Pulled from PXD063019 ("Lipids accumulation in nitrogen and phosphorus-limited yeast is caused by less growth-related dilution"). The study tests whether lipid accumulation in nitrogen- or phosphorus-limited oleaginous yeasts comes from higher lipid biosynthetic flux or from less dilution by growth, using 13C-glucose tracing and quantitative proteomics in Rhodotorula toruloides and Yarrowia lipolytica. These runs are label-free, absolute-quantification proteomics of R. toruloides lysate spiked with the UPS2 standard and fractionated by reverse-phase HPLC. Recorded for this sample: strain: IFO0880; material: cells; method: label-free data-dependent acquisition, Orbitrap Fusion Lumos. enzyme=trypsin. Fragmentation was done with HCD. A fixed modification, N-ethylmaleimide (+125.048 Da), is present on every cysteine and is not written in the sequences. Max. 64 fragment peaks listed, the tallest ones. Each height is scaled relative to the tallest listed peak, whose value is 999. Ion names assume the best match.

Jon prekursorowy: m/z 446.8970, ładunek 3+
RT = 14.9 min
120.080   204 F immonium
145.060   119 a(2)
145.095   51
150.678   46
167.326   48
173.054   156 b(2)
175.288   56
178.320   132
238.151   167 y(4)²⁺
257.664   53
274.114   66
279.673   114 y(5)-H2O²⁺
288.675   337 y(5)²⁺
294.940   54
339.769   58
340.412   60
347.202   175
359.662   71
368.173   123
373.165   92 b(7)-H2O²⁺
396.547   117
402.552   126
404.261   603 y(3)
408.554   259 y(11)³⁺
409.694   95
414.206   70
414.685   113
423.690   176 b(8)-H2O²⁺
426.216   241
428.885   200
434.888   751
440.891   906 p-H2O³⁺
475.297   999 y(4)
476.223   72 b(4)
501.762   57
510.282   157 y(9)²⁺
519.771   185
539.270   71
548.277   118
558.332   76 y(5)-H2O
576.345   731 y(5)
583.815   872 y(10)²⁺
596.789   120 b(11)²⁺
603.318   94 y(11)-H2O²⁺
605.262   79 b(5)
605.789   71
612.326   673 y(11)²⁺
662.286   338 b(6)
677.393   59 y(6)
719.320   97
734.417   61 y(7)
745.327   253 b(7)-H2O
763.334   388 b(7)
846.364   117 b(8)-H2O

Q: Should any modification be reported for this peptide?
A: Yes, this peptide has deamidation on N1.

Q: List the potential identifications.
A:
  N(deam)GFREGTTATRK	very high, 99%